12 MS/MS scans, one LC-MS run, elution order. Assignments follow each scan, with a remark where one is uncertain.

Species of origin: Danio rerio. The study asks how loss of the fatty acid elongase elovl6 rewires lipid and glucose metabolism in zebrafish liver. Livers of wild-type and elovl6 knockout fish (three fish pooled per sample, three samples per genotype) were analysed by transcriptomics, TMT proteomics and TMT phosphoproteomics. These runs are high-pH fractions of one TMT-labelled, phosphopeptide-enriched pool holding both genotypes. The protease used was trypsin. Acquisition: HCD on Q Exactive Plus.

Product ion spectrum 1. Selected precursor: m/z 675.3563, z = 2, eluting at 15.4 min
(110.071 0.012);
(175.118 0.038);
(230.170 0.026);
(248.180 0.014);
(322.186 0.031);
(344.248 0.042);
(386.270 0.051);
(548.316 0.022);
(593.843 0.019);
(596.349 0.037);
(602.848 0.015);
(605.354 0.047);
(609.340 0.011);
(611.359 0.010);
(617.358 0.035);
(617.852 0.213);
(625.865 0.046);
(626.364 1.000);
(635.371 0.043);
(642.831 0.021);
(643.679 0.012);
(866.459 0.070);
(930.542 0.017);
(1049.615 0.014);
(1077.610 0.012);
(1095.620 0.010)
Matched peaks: immonium H 110.071; y1 175.118; tag ion 230.170; y2 322.186; b1 386.270; parent-98(2+) 626.364; y7-98 866.459; b6-98 930.542; b7-98 1077.610
Best match: (+229.16)-RPIQHS(+79.97)FR - highly likely
Matched intensity: 67% | Bonds covered: 3 of 7

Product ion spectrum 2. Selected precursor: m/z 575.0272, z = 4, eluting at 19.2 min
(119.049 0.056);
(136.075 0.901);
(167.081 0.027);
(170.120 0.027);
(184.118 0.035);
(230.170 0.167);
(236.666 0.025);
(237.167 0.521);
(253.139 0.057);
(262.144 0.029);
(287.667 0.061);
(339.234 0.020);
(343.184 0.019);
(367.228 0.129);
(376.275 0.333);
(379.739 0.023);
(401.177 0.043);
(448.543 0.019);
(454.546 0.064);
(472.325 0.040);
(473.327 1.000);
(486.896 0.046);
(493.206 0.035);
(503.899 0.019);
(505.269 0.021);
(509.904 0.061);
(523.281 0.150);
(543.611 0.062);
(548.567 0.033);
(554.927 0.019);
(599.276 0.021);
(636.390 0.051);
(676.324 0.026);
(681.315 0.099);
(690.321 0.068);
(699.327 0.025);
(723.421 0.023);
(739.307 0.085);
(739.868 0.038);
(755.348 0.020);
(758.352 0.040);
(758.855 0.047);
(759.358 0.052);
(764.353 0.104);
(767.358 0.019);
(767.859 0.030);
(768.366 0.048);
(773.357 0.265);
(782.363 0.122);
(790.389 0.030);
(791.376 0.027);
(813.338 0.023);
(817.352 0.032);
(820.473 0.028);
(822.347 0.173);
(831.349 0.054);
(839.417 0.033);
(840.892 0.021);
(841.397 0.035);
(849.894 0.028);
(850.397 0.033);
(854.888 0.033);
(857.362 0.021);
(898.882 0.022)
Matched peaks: immonium Y 136.075; b1(2+) 184.118; tag ion 230.170; y2(2+) 237.167; b3-98(2+) 262.144; a1 339.234; b1 367.228; y1 376.275; b5-18(2+) 401.177; y2 473.327; b10(3+) 493.206; b3-98 523.281; int. PTEDR 599.276; y3 636.390; b10-98(2+) 690.321; y4 723.421; b10(2+) 739.307; y10(2+) 739.868; b12-98(2+) 782.363; y11(2+) 790.389; y5 820.473; b12-18(2+) 822.347; b12(2+) 831.349
Best match: (+229.16)-HSS(+79.97)PTEDREEPSYPK(+229.16) - more likely than not; alternatively (+229.16)-HS(+79.97)SPTEDREEPSYPK(+229.16) - less likely

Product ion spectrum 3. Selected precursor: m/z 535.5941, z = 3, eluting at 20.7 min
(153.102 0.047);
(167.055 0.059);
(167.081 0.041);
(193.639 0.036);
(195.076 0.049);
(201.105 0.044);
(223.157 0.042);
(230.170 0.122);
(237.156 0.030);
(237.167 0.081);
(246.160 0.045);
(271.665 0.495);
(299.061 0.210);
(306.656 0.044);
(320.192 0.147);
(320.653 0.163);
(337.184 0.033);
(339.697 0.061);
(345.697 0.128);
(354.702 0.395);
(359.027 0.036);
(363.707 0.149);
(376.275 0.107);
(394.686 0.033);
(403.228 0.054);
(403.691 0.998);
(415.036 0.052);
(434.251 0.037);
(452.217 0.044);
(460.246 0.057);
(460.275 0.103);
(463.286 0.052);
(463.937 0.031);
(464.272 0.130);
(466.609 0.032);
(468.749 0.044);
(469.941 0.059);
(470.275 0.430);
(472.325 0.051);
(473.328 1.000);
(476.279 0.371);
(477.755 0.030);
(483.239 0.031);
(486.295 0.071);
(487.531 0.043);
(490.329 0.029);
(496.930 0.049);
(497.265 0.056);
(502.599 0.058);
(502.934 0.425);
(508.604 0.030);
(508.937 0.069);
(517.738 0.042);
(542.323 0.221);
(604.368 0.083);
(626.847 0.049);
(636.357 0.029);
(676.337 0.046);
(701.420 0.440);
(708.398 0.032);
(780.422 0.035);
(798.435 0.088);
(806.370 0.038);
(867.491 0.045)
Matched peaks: b1(2+) 193.639; tag ion 230.170; b2(2+) 237.156; y2(2+) 237.167; b3-98(2+) 271.665; b4-98(2+) 320.192; b3(2+) 320.653; y1 376.275; b5-98(2+) 403.691; y6-98(2+) 434.251; b6-98(2+) 452.217; y2 473.328; y6(2+) 483.239; parent-98(3+) 502.934; b7-98(2+) 517.738; b3-98 542.323; y3 604.368; y4 701.420; b5-98 806.370; y6-98 867.491
Best match: (+229.16)-RSS(+79.97)PS(+79.97)PMPK(+229.16) - highly likely
Matched intensity: 56% | Bonds covered: 7 of 8

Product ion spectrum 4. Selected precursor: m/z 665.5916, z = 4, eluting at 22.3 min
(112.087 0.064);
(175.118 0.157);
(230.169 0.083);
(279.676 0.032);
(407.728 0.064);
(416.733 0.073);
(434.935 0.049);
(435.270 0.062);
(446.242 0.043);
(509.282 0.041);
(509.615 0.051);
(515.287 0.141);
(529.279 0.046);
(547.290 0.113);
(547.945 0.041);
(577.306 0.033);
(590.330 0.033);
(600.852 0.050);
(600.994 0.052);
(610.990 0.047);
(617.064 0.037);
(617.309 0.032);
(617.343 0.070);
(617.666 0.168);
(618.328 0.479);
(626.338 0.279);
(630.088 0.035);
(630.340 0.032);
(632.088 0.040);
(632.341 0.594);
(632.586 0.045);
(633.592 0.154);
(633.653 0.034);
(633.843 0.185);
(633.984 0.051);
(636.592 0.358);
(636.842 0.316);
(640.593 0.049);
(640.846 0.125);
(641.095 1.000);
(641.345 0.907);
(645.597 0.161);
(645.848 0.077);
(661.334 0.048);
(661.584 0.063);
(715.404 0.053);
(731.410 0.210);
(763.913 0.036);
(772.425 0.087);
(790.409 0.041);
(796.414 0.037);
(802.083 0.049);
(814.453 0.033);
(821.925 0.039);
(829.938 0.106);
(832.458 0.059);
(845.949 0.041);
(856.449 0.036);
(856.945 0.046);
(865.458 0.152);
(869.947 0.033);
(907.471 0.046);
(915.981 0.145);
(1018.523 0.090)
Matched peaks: immonium R-17 112.087; y1 175.118; tag ion 230.169; y4(2+) 279.676; b2 446.242; b3-18 529.279; b3 547.290; y11(3+) 547.945; a4 590.330; y8-98(2+) 600.852; b4 618.328; parent-98(4+) 641.095; parent-98(4+)+i 641.345; parent-17(4+) 661.334; parent-17(4+)+i 661.584; y10-98(2+) 715.404; b5 731.410; y11-98(2+) 772.425; b6-18 814.453; y12-98(2+) 829.938; b6 832.458; y13-98(2+) 865.458; y14-98(2+) 915.981; b8 1018.523
Best match: (+229.16)-SETALTADNTQS(+79.97)SK(+229.16)ENIRR - about even; alternatively (+229.16)-SETALTADNTQSS(+79.97)K(+229.16)ENIRR - about even

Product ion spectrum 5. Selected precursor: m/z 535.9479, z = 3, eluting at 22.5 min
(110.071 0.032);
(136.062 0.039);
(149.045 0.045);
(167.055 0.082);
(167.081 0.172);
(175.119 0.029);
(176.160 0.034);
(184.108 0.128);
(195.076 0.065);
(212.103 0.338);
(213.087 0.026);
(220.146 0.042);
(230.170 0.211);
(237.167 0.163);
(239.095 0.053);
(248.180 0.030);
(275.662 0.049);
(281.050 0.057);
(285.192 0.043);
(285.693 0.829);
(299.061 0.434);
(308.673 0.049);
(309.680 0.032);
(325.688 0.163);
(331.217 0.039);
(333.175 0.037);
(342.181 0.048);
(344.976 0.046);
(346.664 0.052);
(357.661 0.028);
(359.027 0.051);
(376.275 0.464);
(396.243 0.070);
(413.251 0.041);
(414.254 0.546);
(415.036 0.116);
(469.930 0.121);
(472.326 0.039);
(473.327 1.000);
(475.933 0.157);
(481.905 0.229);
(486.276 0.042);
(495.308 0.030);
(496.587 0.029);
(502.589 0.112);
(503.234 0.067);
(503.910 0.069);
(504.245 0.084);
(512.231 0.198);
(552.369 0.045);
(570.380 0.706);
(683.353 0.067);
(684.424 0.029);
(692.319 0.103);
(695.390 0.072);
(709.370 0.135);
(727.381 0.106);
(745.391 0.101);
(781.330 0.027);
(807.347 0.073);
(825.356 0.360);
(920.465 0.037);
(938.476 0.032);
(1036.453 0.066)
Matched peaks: int. PN-28 184.108; int. PN 212.103; int. DP 213.087; tag ion 230.170; y2(2+) 237.167; y3(2+) 285.693; b1 331.217; y1 376.275; b2-98 414.254; y2 473.327; b2 512.231; y3-18 552.369; y3 570.380; y4 684.424; b4-18 692.319; b5-98 727.381; b5-18 807.347; b5 825.356; b7-98 938.476; b7 1036.453
Best match: (+229.16)-TT(+79.97)PTDPNPPK(+229.16) - almost certain
Matched intensity: 62% | Bonds covered: 7 of 9

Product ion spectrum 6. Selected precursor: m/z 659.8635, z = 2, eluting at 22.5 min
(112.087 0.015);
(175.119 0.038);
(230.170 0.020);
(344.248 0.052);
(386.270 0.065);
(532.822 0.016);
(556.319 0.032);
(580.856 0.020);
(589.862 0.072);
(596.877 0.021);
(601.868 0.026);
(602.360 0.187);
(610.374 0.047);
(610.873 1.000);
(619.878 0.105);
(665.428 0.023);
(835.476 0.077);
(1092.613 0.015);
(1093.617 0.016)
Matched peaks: immonium R-17 112.087; y1 175.119; tag ion 230.170; b1 386.270; y5 556.319; parent-98(2+) 610.873; b4-98 665.428; y8-98 835.476
Best match: (+229.16)-RPLS(+79.97)GPNIR - highly likely
Matched intensity: 69% | Bonds covered: 3 of 8

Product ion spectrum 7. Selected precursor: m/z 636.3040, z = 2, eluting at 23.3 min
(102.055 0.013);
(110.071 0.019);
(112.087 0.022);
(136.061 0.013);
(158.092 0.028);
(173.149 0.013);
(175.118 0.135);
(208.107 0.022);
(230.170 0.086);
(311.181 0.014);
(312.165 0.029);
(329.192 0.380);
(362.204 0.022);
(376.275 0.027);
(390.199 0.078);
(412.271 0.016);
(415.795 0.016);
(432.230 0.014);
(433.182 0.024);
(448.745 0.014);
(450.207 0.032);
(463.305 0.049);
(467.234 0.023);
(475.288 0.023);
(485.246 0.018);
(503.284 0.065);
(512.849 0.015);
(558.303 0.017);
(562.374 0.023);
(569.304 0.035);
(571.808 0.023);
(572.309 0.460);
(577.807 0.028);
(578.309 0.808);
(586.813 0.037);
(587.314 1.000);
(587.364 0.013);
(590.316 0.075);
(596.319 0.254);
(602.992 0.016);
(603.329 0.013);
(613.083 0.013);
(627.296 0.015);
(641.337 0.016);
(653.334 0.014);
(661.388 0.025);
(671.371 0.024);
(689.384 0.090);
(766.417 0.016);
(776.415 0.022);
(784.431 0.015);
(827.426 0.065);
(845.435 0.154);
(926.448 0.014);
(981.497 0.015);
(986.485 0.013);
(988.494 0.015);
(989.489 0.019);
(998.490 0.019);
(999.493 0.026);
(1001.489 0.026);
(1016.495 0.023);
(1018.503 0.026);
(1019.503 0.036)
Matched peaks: immonium R-17 112.087; y1-17 158.092; y1 175.118; tag ion 230.170; y3-18 311.181; y3-17 312.165; y3 329.192; a1 362.204; b1 390.199; a2 475.288; y5-98 485.246; b2 503.284; b3-18 572.309; parent-98(2+) 587.314; b3 590.316; parent-18(2+) 627.296; a4 661.388; b4-18 671.371; b4 689.384; b5 776.415; y8-98 784.431; b6-98 845.435
Best match: (+229.16)-C(+57.02)ISVSS(+79.97)PGR - almost certain
Matched intensity: 59% | Bonds covered: 7 of 8

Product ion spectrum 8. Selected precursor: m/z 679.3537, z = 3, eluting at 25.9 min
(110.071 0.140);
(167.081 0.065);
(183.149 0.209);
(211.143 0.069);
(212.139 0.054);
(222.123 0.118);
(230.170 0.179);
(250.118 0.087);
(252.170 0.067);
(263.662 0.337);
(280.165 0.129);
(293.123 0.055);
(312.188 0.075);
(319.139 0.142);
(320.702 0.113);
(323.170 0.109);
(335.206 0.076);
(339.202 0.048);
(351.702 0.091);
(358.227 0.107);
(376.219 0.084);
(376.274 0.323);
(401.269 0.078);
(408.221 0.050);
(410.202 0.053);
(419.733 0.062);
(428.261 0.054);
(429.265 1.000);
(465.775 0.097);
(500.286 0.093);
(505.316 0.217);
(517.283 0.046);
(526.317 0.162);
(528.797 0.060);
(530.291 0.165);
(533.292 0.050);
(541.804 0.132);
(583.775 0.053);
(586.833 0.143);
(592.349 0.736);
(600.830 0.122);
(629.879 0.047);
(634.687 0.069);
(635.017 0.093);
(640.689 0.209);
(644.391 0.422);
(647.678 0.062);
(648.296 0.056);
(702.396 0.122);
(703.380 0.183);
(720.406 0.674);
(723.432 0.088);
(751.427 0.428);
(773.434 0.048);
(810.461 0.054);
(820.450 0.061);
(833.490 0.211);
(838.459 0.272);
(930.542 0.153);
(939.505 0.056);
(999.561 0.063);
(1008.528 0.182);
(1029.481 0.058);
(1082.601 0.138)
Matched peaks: int. PI-28 183.149; int. PI 211.143; tag ion 230.170; int. PPQ 323.170; int. PIQ 339.202; y4-18(2+) 351.702; b2 358.227; y1 376.274; a3 401.269; int. PPQS 410.202; b3 429.265; y6(2+) 465.775; y7-98(2+) 500.286; y2 505.316; b4 526.317; y3 592.349; y4-18 702.396; y4-17 703.380; y4 720.406; a6 723.432; b6 751.427; a7 810.461; b7-18 820.450; y5 833.490; b7 838.459; y6 930.542; b8 939.505; y7-98 999.561; b9-98 1008.528
Best match: (+229.16)-GAAPPQSTS(+79.97)PIQSEK(+229.16) - almost certain
Matched intensity: 62% | Bonds covered: 12 of 14

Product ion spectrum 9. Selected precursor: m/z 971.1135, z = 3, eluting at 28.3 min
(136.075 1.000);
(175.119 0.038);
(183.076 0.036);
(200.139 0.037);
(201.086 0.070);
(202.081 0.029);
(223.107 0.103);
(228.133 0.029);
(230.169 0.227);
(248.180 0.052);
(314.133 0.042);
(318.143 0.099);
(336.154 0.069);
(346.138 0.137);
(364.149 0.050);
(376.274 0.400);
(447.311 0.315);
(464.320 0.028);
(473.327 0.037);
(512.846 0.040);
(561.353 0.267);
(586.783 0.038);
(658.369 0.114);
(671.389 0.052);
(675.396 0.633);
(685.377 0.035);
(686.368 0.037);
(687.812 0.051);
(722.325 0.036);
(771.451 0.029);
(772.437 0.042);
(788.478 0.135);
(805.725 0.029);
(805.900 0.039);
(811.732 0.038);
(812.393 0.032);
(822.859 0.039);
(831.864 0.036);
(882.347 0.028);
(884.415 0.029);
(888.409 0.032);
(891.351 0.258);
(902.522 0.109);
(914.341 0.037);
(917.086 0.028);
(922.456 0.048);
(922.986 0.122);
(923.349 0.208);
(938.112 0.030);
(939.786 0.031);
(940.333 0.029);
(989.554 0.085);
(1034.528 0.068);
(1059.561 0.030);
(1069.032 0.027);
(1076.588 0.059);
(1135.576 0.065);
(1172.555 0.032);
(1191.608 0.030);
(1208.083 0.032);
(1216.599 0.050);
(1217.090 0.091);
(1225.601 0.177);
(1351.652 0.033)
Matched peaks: immonium Y 136.075; b2-18 183.076; int. NI-28 200.139; b2 201.086; int. SN 202.081; int. NI 228.133; tag ion 230.169; int. PTD 314.133; a3 336.154; b3-18 346.138; b3 364.149; y1 376.274; y2 447.311; y3 561.353; y4-17 658.369; int. PTDK(+229.16) 671.389; y4 675.396; y5-17 771.451; int. PTDK(+229.16)T 772.437; y5 788.478; y6 902.522; y7 989.554; b7 1034.528; y8-17 1059.561; y16-98(2+) 1069.032; y8 1076.588; b8 1135.576; y9 1191.608; y19-98(2+) 1225.601; b10 1351.652
Best match: (+42.01)-ASYPTDK(+229.16)TSES(+79.97)DSDSSNINNAK(+229.16) - about even; alternatively (+42.01)-ASYPTDK(+229.16)TSESDS(+79.97)DSSNINNAK(+229.16) - less likely; alternatively (+42.01)-ASYPTDK(+229.16)TS(+79.97)ESDSDSSNINNAK(+229.16) - less likely

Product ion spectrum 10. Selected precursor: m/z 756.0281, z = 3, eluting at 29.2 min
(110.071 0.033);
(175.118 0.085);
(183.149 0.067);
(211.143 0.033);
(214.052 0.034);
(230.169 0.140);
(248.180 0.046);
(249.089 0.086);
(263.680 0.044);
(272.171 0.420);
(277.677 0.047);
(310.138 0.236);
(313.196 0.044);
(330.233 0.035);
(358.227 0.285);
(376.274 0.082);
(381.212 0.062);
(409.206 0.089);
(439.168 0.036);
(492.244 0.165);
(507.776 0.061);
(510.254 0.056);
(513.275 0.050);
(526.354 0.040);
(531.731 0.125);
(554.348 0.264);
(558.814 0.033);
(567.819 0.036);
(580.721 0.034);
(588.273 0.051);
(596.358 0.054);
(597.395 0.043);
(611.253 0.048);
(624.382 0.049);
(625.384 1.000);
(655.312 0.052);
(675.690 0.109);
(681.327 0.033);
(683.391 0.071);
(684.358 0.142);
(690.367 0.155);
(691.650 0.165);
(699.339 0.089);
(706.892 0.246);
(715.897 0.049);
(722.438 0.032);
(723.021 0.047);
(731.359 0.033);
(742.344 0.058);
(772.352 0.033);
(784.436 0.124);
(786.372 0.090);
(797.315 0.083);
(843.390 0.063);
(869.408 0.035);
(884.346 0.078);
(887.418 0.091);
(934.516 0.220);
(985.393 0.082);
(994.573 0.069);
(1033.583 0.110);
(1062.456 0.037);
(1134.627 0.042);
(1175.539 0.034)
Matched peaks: y1 175.118; tag ion 230.169; int. TM(+15.99) 249.089; y2 272.171; int. PPD 310.138; a1 330.233; b1 358.227; int. PPDV 409.206; y3 439.168; int. PPDVT 510.254; y5-98 513.275; a3 526.354; b3 554.348; y5 611.253; b4 625.384; y7-98 699.339; b5 722.438; y15-98(2+) 772.352; y8-98 786.372; y7 797.315; y8 884.346; y9-98 887.418; b7 934.516; y9 985.393; b8 1033.583; b9 1134.627
Best match: (+229.16)-QPVAPPDVTM(+15.99)TSGEATS(+79.97)PR - almost certain
Matched intensity: 59% | Bonds covered: 14 of 18

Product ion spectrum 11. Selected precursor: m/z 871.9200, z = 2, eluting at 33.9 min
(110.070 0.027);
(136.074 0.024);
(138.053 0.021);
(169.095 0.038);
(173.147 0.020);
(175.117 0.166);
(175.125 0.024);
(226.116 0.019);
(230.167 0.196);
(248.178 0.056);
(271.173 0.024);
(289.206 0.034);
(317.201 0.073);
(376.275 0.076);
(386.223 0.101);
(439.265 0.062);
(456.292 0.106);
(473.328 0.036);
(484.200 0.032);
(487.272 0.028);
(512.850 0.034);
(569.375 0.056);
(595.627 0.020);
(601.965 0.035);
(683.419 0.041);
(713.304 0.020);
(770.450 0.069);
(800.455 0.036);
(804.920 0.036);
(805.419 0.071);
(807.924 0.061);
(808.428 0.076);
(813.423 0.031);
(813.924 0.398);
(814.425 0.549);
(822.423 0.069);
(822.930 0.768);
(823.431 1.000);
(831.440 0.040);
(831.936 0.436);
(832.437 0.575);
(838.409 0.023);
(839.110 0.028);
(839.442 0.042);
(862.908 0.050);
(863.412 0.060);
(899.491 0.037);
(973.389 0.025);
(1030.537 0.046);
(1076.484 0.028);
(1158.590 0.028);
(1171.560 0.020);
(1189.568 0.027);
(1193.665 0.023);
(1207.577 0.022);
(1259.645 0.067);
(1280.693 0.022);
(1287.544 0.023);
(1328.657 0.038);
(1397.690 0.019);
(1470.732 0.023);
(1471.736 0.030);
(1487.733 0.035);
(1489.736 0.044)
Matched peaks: y1 175.117; tag ion 230.167; y2-17 271.173; a1 289.206; b1 317.201; b2-98 386.223; y4-17 439.265; y4 456.292; b2 484.200; b3-98 487.272; y5 569.375; y6 683.419; b4 713.304; y7 770.450; parent-98(2+) 822.930; parent-98(2+)+i 823.431; parent-18(2+) 862.908; parent-17(2+) 863.412; y8 899.491; b6 973.389; y9 1030.537; b8-98 1076.484; y10 1158.590; b9-98 1189.568; y11 1259.645; b9 1287.544; y12-98 1328.657; b12-98 1470.732; b12-98+i 1471.736
Best match: (+229.16)-SS(+79.97)TQMESNLPAIR - almost certain
Matched intensity: 51% | Bonds covered: 10 of 12

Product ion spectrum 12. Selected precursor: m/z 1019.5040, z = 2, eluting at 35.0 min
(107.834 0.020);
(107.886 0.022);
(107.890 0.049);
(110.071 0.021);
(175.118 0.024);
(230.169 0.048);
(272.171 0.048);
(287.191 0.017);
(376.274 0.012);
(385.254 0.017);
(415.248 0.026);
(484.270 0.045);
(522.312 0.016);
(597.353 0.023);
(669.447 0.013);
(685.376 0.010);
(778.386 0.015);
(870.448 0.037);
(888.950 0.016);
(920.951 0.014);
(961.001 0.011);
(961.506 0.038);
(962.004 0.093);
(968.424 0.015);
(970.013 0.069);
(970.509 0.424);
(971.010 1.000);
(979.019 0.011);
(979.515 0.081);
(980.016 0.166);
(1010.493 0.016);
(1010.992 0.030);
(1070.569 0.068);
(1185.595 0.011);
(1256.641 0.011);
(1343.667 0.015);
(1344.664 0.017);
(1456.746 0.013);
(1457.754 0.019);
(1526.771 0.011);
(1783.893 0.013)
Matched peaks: immonium H 110.071; y1 175.118; tag ion 230.169; y2 272.171; b1 287.191; y3 385.254; b2 415.248; b3-98 484.270; y4 522.312; b4-98 597.353; y5 685.376; b13-98(2+) 778.386; b7-98 870.448; b7 968.424; parent-98(2+) 970.509; parent-18(2+) 1010.493; parent-17(2+) 1010.992; y9 1070.569; y10 1185.595; y11 1256.641; y12 1343.667; y12+i 1344.664; y13 1456.746; y13+i 1457.754
Best match: (+229.16)-GQS(+79.97)LSADSQGLYHLPR - almost certain
Matched intensity: 38% | Bonds covered: 12 of 15